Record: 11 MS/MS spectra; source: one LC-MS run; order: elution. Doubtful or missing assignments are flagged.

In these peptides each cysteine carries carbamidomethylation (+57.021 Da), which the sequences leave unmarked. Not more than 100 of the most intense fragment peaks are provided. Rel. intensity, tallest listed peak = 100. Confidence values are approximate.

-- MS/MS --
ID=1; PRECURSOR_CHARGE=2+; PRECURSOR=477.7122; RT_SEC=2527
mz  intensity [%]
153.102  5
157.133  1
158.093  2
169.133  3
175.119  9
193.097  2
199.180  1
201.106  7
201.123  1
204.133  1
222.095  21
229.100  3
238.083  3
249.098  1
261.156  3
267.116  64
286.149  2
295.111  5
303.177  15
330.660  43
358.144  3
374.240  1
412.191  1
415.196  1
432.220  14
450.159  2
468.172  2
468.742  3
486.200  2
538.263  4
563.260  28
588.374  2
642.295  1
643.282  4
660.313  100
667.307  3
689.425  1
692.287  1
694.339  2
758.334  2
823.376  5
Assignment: no reliable match
Measured neutral mass: 953.410 Da

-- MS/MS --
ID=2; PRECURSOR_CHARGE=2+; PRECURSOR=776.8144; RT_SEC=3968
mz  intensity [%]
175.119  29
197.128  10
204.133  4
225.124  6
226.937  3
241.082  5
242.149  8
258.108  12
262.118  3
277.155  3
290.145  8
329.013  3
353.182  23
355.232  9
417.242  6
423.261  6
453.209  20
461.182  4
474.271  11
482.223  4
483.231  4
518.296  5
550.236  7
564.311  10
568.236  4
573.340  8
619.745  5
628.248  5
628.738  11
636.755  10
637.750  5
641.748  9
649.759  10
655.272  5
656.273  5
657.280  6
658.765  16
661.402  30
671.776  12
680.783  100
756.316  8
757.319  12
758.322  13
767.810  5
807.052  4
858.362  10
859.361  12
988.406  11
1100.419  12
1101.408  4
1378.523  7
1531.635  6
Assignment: no reliable match
Measured neutral mass: 1551.614 Da

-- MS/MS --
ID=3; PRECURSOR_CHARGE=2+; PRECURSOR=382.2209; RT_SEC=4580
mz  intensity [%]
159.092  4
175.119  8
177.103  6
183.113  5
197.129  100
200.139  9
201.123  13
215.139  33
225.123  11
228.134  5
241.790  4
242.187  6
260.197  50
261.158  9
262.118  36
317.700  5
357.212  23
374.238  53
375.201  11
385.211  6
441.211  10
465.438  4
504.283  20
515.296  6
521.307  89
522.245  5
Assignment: none found
Measured neutral mass: 762.427 Da

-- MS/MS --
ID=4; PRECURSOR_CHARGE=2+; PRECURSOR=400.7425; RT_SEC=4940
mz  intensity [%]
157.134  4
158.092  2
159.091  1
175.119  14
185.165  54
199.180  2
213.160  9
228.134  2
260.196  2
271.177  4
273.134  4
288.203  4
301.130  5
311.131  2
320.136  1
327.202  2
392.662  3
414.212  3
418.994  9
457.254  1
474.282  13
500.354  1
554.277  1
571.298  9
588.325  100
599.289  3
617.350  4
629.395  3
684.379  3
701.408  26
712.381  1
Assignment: unidentified
Measured neutral mass: 799.470 Da

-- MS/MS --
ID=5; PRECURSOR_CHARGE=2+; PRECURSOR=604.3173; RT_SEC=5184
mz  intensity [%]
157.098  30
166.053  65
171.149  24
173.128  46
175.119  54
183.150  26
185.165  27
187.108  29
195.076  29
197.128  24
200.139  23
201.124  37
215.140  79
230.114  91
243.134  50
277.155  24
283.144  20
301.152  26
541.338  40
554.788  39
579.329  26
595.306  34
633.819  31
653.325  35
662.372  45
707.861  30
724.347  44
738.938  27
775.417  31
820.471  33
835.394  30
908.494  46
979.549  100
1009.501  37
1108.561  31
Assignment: unknown
Measured neutral mass: 1206.620 Da

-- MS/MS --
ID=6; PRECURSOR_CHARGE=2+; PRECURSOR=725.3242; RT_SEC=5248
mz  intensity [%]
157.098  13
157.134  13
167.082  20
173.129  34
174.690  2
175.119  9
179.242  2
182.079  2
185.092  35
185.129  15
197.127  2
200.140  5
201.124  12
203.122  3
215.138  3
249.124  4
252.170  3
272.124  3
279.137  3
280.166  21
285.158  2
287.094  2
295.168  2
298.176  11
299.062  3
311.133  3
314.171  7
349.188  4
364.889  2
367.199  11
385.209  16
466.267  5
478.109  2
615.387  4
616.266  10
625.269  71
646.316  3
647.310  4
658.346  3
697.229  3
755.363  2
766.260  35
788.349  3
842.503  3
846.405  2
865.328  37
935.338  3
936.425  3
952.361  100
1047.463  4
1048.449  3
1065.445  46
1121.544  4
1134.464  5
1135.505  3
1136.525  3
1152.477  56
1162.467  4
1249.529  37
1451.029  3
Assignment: no reliable match
Measured neutral mass: 1448.634 Da

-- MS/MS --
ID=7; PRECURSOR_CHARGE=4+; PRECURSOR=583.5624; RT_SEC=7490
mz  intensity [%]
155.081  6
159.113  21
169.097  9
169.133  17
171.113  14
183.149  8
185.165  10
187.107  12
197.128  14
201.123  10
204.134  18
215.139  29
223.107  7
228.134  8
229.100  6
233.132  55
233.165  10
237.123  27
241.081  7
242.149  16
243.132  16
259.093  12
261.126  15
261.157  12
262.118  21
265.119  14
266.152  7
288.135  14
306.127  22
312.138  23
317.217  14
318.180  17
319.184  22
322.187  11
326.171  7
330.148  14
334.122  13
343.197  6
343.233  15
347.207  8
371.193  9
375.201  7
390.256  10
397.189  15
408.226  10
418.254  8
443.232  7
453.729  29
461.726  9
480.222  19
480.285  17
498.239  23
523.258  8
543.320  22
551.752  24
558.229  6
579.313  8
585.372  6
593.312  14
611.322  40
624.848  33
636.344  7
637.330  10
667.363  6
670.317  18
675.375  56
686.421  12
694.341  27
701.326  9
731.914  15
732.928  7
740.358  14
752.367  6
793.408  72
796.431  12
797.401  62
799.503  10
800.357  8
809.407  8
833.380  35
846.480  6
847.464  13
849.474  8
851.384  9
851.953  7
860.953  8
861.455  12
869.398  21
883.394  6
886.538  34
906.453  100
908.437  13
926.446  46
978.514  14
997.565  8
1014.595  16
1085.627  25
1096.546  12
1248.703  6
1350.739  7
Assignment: unidentified
Measured neutral mass: 2330.220 Da
Seems to contain ions of: AGLEWMYIGK (2+), giving 204.134 y2; 242.149 b3; 317.217 y3; 371.193 b4; 480.285 y4; 611.322 y5; 797.401 y6; 926.446 y7; 1096.546 y9

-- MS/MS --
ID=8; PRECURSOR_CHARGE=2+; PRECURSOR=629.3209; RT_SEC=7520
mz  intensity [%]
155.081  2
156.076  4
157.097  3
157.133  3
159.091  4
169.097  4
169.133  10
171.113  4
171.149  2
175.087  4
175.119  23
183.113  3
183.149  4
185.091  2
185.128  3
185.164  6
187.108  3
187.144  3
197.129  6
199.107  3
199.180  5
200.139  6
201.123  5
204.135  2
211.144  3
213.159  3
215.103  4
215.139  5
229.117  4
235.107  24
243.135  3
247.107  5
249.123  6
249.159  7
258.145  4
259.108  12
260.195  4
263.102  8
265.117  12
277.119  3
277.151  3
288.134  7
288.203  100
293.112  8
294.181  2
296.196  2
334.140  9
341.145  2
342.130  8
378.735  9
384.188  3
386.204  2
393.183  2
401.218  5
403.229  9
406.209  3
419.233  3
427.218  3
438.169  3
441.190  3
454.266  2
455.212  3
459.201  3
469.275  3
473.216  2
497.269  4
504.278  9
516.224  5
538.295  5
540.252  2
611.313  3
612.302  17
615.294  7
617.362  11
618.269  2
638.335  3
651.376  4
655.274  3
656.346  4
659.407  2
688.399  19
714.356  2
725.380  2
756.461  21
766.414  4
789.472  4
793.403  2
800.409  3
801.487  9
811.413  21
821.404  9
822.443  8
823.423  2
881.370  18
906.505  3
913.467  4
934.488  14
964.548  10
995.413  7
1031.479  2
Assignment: no confident match
Measured neutral mass: 1256.627 Da

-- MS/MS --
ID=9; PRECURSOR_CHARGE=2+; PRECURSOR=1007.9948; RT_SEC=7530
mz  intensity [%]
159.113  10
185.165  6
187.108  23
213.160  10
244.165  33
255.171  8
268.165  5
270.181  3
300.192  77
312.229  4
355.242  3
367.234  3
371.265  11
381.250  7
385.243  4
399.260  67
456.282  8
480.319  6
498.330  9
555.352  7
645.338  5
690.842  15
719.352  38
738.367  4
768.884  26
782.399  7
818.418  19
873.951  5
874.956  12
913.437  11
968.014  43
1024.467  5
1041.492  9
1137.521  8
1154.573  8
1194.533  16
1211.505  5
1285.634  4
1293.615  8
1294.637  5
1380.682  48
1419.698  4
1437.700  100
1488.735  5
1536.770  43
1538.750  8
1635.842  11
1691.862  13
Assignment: no reliable match
Measured neutral mass: 2013.975 Da

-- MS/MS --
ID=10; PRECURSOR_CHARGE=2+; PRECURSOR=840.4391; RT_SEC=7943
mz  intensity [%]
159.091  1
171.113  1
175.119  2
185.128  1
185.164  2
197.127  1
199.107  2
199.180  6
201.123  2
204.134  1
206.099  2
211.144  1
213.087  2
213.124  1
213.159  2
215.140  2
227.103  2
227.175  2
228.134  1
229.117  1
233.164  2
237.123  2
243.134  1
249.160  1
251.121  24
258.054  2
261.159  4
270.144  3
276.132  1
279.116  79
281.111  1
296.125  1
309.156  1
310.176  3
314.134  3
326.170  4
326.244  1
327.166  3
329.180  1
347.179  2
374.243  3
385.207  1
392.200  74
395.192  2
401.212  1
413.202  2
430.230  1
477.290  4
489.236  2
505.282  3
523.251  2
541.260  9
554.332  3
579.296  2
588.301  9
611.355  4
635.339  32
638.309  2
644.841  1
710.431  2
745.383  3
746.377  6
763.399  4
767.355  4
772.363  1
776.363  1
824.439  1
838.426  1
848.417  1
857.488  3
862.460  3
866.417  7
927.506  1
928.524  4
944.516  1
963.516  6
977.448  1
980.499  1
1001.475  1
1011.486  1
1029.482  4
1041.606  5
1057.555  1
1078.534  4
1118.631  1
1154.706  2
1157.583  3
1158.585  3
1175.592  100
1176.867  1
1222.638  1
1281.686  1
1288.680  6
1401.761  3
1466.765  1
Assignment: not identified
Measured neutral mass: 1678.864 Da
Seems to contain ions of: EAPTQILAFVGPPGVGK (2+), giving 204.134 y2; 554.332 y6; 611.355 y7; 857.488 y9; 928.524 y10; 1041.606 y11

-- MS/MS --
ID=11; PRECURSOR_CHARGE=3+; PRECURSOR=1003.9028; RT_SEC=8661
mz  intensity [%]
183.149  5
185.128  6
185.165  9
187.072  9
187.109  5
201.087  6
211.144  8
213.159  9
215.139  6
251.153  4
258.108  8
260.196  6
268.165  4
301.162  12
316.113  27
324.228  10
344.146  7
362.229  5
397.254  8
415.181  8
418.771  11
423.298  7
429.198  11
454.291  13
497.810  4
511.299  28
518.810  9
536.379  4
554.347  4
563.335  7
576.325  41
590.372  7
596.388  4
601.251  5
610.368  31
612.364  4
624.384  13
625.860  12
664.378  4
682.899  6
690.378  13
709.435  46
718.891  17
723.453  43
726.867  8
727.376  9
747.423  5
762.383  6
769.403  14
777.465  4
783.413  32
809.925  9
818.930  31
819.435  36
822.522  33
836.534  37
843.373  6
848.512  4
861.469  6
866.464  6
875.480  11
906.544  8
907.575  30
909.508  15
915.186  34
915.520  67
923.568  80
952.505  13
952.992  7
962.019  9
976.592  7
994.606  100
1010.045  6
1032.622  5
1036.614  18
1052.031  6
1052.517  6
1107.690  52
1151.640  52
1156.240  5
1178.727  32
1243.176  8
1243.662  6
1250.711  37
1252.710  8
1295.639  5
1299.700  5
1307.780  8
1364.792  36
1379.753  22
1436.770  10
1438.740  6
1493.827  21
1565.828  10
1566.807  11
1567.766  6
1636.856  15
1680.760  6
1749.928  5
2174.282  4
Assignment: no reliable match
Measured neutral mass: 3008.687 Da

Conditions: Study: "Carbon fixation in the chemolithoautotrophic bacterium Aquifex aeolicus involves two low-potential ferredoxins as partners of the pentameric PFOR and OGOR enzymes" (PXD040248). In terms of species, the sample is from Aquifex aeolicus. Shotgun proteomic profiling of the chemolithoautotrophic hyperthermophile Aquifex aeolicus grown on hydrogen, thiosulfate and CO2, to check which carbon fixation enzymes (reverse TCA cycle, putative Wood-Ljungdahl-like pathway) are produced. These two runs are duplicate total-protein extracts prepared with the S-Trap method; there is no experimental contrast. Sample details: strain: VF5; material: cells; medium: SME mineral medium with thiosulfate under H2/CO2; time: late exponential phase; extract: total protein extract (5% SDS), S-Trap digestion. Peptides were generated by digestion with trypsin. Mass spectrometer: Q Exactive. Fragmentation method: HCD.